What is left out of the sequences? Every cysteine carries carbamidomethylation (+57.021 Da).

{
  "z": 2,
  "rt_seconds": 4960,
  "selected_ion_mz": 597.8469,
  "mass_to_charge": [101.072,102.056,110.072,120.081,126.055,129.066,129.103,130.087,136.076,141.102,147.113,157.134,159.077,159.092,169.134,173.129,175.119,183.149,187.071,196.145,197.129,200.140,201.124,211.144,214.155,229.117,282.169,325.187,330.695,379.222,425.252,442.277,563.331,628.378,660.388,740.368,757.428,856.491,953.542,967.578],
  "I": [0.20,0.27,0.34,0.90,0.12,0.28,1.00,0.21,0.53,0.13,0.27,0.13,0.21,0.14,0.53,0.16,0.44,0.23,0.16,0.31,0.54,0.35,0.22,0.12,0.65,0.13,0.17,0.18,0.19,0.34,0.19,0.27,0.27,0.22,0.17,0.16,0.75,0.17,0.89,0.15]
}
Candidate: QIPVESVPGIR, high
Modified residues: none; Calculated mass: 1193.6768 Da; Precursor error: +2.0 ppm; Bond coverage: 6 of 10; Organism: Homo sapiens; Precursor neutral mass: 1193.679 Da
Fragment matches:
* 175.119 = y1
* 442.277 = y4
* 628.378 = y6
* 757.428 = y7
* 856.491 = y8
* 953.542 = y9
* 425.252 = y4-NH3
* 101.072 = a1
* 214.155 = a2
* 102.056 = Imm-E

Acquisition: Sample: Homo sapiens. The sample: material: peripheral blood mononuclear cells; treatment: untreated control; extract: nuclear proteins; method: Q Exactive LC-MS/MS. Proteins were cut into peptides with trypsin. Note that fragmentation was by HCD.